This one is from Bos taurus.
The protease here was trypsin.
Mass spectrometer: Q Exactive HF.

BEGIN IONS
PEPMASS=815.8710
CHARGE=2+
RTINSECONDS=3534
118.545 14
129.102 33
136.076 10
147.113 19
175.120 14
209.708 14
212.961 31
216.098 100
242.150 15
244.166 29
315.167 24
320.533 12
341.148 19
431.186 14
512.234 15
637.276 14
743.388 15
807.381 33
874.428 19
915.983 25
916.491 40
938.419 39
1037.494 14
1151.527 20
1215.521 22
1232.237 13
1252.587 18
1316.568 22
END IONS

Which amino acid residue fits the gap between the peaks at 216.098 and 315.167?
With a residue mass of 99.068, valine (V) matches the gap of 99.069.

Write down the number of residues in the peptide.
13 amino acid residues.

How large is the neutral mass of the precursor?
Taking the proton mass 1.00728 off the m/z and then multiplying by 2 gives 1629.727 Da.

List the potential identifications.
SQVTNYMGIEWM(ox)R
Posterior probability: 0.99

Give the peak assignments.
| m/z | ion |
|---|---|
| 136.076 | immonium Y |
| 175.120 | y1 |
| 216.098 | b2 |
| 315.167 | b3 |
| 637.276 | y4 |
| 743.388 | y6-CH4SO |
| 807.381 | y6 |
| 874.428 | y7-CH4SO |
| 938.419 | y7 |
| 1151.527 | y9-CH4SO |
| 1215.521 | y9 |
| 1316.568 | y10 |